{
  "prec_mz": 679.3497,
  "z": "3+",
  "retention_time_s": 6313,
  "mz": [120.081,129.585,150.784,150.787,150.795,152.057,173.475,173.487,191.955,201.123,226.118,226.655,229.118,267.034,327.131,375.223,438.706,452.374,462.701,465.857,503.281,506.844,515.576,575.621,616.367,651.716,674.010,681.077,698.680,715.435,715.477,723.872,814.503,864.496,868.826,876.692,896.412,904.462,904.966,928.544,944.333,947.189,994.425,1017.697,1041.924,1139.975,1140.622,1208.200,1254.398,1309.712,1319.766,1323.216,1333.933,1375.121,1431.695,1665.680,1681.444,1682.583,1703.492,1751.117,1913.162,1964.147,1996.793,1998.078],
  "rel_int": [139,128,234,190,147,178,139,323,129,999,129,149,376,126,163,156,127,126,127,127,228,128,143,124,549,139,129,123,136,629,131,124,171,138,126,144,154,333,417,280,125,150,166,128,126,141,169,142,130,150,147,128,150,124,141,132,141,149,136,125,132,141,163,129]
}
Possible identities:
1. DLFDKYNPDNVVIQLDK [99%]
Precursor mass error: +0.5 ppm; Explained intensity: 40%; Bonds covered: 8 of 16; From protein: RRM domain-containing protein (CHLRE_17g729150v5, A0A2K3CQV3); Position in protein: 35-51
Ions assigned: {"imm F": 120.081, "a2": 201.123, "b2": 229.118, "int(NPD)": 327.131, "y3": 375.223, "y4": 503.281, "y5": 616.367, "y6": 715.435, "y7": 814.503, "b7": 896.412, "y15++": 904.462, "y15++ iso1": 904.966, "y8": 928.544, "y10": 1140.622}

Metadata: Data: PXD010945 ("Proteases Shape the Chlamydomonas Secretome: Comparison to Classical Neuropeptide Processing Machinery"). Origin (species): Chlamydomonas reinhardtii. The sample: material: soluble secretome of mating gametes; extract: SDS-PAGE gel slice, tryptic digest. Enzyme: trypsin. Mass spectrometer: Orbitrap Fusion.